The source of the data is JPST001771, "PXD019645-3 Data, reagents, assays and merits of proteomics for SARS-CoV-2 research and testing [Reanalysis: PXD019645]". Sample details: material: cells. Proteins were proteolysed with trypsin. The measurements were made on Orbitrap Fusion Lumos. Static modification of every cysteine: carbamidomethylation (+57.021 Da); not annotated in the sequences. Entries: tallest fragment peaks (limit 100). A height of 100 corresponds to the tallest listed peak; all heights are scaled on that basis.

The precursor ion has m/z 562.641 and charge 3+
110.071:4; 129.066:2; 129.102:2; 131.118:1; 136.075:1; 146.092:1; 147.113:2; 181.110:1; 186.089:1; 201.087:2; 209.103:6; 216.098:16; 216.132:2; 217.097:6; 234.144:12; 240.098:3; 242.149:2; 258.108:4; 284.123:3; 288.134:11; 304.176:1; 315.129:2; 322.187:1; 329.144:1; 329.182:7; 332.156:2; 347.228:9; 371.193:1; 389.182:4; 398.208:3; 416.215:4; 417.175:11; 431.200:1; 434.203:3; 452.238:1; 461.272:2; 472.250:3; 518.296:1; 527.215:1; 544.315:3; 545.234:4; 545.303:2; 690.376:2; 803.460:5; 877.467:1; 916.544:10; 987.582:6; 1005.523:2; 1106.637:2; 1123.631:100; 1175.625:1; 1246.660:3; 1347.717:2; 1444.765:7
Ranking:
1) LQPTAGLQDLHIHSR (0.90)
Modified residues: none
Explained intensity: 8%
Cleavages seen: 6 of 14
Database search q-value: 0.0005
Measured neutral mass: 1684.901 Da
Order not fixed by the main ion series: L1-Q2, G6-L7, D9-R15
Peaks accounted for:
ion	m/z
y13	1444.765
imm. H	110.071
y11	1246.660
y12	1347.717
b2	242.149
y8	1005.523
y10	1175.625
y7	877.467
Further peaks fit a co-eluting peptide: HALLETALTR, charge 2, m/z 562.83; its peaks: b2 209.103, b3 322.187, y6 690.376, y7 803.460, y8 916.544, y9 987.582